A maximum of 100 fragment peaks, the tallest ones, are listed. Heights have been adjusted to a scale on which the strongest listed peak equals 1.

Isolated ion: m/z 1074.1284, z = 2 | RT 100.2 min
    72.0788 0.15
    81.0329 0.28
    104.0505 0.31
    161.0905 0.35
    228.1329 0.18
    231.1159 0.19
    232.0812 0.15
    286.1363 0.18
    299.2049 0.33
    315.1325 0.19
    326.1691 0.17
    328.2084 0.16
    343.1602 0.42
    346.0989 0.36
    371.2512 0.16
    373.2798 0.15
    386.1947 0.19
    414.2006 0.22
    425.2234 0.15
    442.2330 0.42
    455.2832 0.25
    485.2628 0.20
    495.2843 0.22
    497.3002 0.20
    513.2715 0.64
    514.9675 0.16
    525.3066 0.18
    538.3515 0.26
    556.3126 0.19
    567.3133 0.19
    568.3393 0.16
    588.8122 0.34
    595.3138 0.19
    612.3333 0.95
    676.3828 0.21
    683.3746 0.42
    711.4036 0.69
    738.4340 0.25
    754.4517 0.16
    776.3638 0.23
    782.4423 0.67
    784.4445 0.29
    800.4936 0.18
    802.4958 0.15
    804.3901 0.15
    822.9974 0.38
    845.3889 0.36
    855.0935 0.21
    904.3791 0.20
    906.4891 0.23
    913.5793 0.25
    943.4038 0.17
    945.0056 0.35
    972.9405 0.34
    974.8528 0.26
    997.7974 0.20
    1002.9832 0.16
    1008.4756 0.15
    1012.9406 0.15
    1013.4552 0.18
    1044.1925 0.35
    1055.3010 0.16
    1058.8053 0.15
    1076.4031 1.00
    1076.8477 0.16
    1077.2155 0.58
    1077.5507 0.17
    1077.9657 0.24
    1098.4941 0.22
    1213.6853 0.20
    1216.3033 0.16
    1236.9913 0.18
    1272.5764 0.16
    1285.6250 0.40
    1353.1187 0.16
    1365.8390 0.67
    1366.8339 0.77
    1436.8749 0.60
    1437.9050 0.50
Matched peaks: 373.2798 (y3+ +LIK) | 800.4936 (y8+) | 913.5793 (y9+ +L) | 1365.8390 (y13+) | 1436.8749 (y14+ +A) | 228.1329 (b3+ +VGA) | 442.2330 (b5+ +VD) | 513.2715 (b6+ +A) | 612.3333 (b7+ +V) | 711.4036 (b8+ +V) | 782.4423 (b9+ +A) | 754.4517 (a9+) | 343.1602 (internal GAVD) | 72.0788 (immonium V) | 1366.8339 (y13+ M+1)
Candidates:
- VGAVDAVVAPELLLAGALDLIK (0.90)
Mods: none | Monoisotopic mass: 2146.2613 Da | Mass error: -8.9 ppm | Explained intensity: 30% | Bond coverage: 9 of 21 | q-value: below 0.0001 | Source protein: Fatty acid oxidation complex subunit alpha (fadB, Q88L02) | Precursor neutral mass: 2146.242 Da | Order taken from the database: V1-A3, V4-D5, P10-L13, A15-D19, L20-K22

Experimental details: Biological source: Pseudomonas putida KT2440. Sample details: strain: KT2440; material: cell pellet; time: 10 hours. The peptides come from proteins digested with trypsin. Acquisition was done on 6550 iFunnel Q-TOF LC/MS.